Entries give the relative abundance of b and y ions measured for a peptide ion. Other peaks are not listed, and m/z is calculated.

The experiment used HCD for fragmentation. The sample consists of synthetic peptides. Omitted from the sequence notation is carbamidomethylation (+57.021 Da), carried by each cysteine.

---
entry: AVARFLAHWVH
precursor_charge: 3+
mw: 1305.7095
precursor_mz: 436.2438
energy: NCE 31
mass_to_charge: [156.077, 171.113, 255.145, 289.645, 325.164, 398.251, 433.753, 441.224, 455.240, 526.793, 545.319, 568.809, 576.327, 578.283, 618.343, 649.320, 658.404, 729.441, 866.500]
RelativeIntensity: [100, 6, 12, 19, 2, 4, 8, 15, 3, 6, 7, 23, 2, 8, 8, 4, 9, 23, 6]
annotation: ["y1", "b2", "y2", "y4^2+", "y5^2+", "b4", "b8^2+", "y3", "y7^2+", "b9^2+", "b5", "y9^2+", "b10^2+", "y4", "y10^2+", "y5", "b6", "b7", "b8"]

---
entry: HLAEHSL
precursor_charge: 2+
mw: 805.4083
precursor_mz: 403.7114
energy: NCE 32
mass_to_charge: [110.071, 132.102, 219.134, 251.150, 294.648, 322.187, 356.193, 451.230, 485.235, 556.273, 588.289, 669.357]
RelativeIntensity: [100, 5, 11, 24, 26, 6, 10, 39, 1, 8, 5, 6]
annotation: ["imm H", "y1", "y2", "b2", "b5^2+", "b3", "y3", "b4", "y4", "y5", "b5", "y6"]

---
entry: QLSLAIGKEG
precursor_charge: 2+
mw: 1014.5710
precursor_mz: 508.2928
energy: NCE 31
mass_to_charge: [205.082, 242.150, 329.182, 333.177, 344.205, 390.198, 442.266, 470.777, 503.282, 513.303, 574.320, 687.404, 774.436, 887.520]
RelativeIntensity: [7, 39, 14, 19, 4, 100, 5, 4, 67, 5, 88, 19, 77, 7]
annotation: ["y2", "b2", "b3", "y3", "y7^2+", "y4", "b4", "b9^2+", "y5", "b5", "y6", "y7", "y8", "y9"]

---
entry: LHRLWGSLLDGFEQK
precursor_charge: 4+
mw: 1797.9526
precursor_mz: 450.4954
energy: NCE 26
mass_to_charge: [147.113, 251.150, 275.171, 276.145, 284.161, 304.656, 382.222, 404.214, 407.251, 425.738, 482.280, 520.335, 538.822, 551.282, 596.335, 608.304, 624.846, 723.331, 850.468, 963.552]
RelativeIntensity: [10, 4, 11, 5, 1, 3, 4, 26, 1, 50, 100, 1, 23, 12, 12, 30, 12, 40, 19, 14]
annotation: ["y1", "b2", "y2", "y4^2+", "b7^3+", "y5^2+", "b6^2+", "y3", "b3", "b7^2+", "b8^2+", "b4", "b9^2+", "y4", "b10^2+", "y5", "b11^2+", "y6", "b7", "b8"]

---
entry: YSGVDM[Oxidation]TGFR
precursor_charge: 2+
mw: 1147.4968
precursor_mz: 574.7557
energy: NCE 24
mass_to_charge: [175.119, 251.103, 308.124, 322.187, 371.663, 407.193, 421.197, 449.708, 480.257, 493.224, 522.219, 627.292, 669.255, 742.319, 770.303, 841.387, 898.409, 985.441]
RelativeIntensity: [5, 53, 16, 3, 7, 14, 5, 24, 14, 39, 6, 18, 2, 91, 1, 14, 100, 45]
annotation: ["y1", "b2", "b3", "y2", "y6^2+", "b4", "y7^2+", "y8^2+", "y4", "y9^2+", "b5", "y5", "b6", "y6", "b7", "y7", "y8", "y9"]

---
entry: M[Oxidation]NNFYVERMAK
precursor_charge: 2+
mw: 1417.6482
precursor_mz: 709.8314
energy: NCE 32
mass_to_charge: [147.113, 218.150, 262.086, 349.190, 376.129, 505.292, 522.271, 523.197, 535.740, 579.292, 634.334, 636.314, 733.403, 896.466, 1043.534, 1070.472, 1157.577, 1271.620]
RelativeIntensity: [23, 13, 51, 8, 33, 25, 5, 26, 10, 8, 43, 8, 62, 100, 55, 2, 37, 9]
annotation: ["y1", "y2", "b2", "y3", "b3", "y4", "y8^2+", "b4", "b8^2+", "y9^2+", "y5", "y10^2+", "y6", "y7", "y8", "b8", "y9", "y10"]

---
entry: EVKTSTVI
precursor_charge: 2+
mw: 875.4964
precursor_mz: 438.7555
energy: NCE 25
mass_to_charge: [132.102, 229.118, 231.170, 373.208, 458.261, 646.341, 648.393, 745.409]
RelativeIntensity: [100, 4, 14, 5, 4, 21, 13, 21]
annotation: ["y1", "b2", "y2", "b7^2+", "b4", "b6", "y6", "b7"]

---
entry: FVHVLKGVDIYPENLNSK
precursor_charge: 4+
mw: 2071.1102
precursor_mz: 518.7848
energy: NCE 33
mass_to_charge: [147.113, 234.145, 247.144, 348.188, 384.203, 391.240, 401.209, 440.774, 461.272, 483.271, 498.287, 554.829, 575.315, 596.355, 636.361, 684.887, 704.357, 724.450, 781.472, 801.410, 880.540, 995.567, 1108.651, 1271.715]
RelativeIntensity: [22, 27, 11, 51, 54, 3, 84, 16, 41, 35, 97, 78, 100, 27, 32, 3, 38, 8, 5, 97, 16, 32, 16, 5]
annotation: ["y1", "y2", "b2", "y3", "b3", "b7^2+", "y7^2+", "b8^2+", "y4", "b4", "b9^2+", "b10^2+", "y5", "b5", "b11^2+", "b12^2+", "y6", "b6", "b7", "y7", "b8", "b9", "b10", "b11"]

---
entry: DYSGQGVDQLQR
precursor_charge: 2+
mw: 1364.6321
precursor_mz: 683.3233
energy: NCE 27
mass_to_charge: [175.119, 279.098, 303.178, 366.130, 416.262, 423.151, 472.251, 500.762, 544.320, 551.210, 608.231, 625.810, 659.347, 707.299, 758.416, 815.437, 943.496, 1000.517, 1063.469, 1087.549]
RelativeIntensity: [18, 37, 20, 17, 15, 4, 7, 5, 18, 6, 5, 2, 64, 4, 17, 100, 12, 34, 1, 35]
annotation: ["y1", "b2", "y2", "b3", "y3", "b4", "y8^2+", "y9^2+", "y4", "b5", "b6", "y11^2+", "y5", "b7", "y6", "y7", "y8", "y9", "b10", "y10"]

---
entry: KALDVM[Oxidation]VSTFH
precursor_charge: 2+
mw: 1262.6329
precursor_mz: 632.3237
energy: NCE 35
mass_to_charge: [156.077, 200.139, 303.145, 313.223, 337.681, 404.193, 428.250, 491.225, 527.319, 590.293, 674.354, 737.329, 773.423, 836.397, 951.424, 961.502, 1108.571, 1135.545]
RelativeIntensity: [100, 7, 19, 7, 3, 8, 10, 17, 6, 6, 6, 5, 3, 4, 6, 2, 2, 3]
annotation: ["y1", "b2", "y2", "b3", "b6^2+", "y3", "b4", "y4", "b5", "y5", "b6", "y6", "b7", "y7", "y8", "b9", "b10", "y10"]

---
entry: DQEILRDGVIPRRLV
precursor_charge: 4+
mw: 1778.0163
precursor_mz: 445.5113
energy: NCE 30
mass_to_charge: [244.093, 373.135, 377.258, 394.247, 431.942, 455.303, 469.637, 512.651, 512.817, 555.337]
RelativeIntensity: [8, 2, 2, 17, 48, 15, 41, 100, 8, 7]
annotation: ["b2", "b3", "y6^2+", "y10^3+", "y11^3+", "y8^2+", "y12^3+", "y13^3+", "y9^2+", "y14^3+"]

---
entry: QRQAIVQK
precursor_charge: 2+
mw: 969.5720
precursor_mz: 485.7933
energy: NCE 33
mass_to_charge: [147.113, 242.635, 244.166, 275.171, 299.177, 348.711, 374.240, 412.741, 413.226, 484.263, 558.361, 597.347, 696.415, 824.474]
RelativeIntensity: [42, 8, 20, 18, 11, 3, 11, 3, 3, 33, 3, 86, 100, 38]
annotation: ["y1", "b4^2+", "y4^2+", "y2", "b5^2+", "b6^2+", "y3", "b7^2+", "b3", "b4", "y5", "b5", "b6", "b7"]